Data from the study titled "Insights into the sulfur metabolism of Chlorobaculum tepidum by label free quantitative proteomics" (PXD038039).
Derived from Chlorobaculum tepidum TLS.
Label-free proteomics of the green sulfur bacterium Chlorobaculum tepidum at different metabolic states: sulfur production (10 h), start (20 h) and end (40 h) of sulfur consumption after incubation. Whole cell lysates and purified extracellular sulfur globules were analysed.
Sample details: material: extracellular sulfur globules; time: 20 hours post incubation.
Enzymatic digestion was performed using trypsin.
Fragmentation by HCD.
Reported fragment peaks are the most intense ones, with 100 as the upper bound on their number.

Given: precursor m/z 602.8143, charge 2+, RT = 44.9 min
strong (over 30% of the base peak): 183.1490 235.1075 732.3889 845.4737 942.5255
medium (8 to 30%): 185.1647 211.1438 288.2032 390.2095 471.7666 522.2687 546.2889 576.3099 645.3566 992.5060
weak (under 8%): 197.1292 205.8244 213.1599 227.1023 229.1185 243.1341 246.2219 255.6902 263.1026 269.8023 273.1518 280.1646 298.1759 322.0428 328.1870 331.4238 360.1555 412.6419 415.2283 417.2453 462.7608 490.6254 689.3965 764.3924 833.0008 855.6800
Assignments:
- int(PL-CO), 183.1490
- int(PL), 211.1438
- int(VE), 229.1185
- a2, 235.1075
- int(EL), 243.1341
- b2, 263.1026
- int(PLS-H2O), 280.1646
- y2, 288.2032
- int(PLS), 298.1759
- b3, 360.1555
- y3, 417.2453
- y8-H2O²⁺, 462.7608
- y8²⁺, 471.7666
- y4, 546.2889
- y5, 645.3566
- y6, 732.3889
- y7, 845.4737
- y8, 942.5255
Suggested sequence: DFPLSVEELR, confident, 99%
Formula: C54H85N13O18
Calculated mass: 1203.6136 Da
Bond coverage: 7 of 9
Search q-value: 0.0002
Organism: Chlorobaculum tepidum
Order not shown by the fragments: D1-F2, L9-R10
Probable second peptide in the scan: VIDLLEPYSR (2+, m/z 602.83): b2 213.1599, b3 328.1870, y4 522.2687, y6 764.3924, y8 992.5060